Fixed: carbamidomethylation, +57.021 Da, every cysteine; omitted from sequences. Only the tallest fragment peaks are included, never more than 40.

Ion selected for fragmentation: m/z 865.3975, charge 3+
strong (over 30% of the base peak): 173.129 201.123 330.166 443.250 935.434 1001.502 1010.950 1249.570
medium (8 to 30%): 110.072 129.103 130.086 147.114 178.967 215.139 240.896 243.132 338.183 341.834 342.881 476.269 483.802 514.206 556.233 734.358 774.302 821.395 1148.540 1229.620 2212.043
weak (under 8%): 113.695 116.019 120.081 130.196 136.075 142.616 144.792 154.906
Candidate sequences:
1. SIEIMPSQENSETNVNSEETDLK - almost certain
Mods: none; Theoretical neutral mass: 2593.1701 Da; Explained intensity: 67%; Cleavages seen: 10 of 22; Protein's organism: Homo sapiens; Order not shown by the fragments: S1-I2, P6-T13, N14-V15, T20-L22
Explained peaks:
129.103,y1-H2O
130.086,y1-NH3
147.114,y1
173.129,a2
201.123,b2
215.139,int IE-CO
243.132,int IE
330.166,b3
443.250,b4
476.269,y4
556.233,int PSQEN
734.358,y6
821.395,y7
935.434,y8
1010.950,y18++
1148.540,y10

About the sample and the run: The origin of the sample is Homo sapiens. Protease used: trypsin. Fragmentation technique: HCD.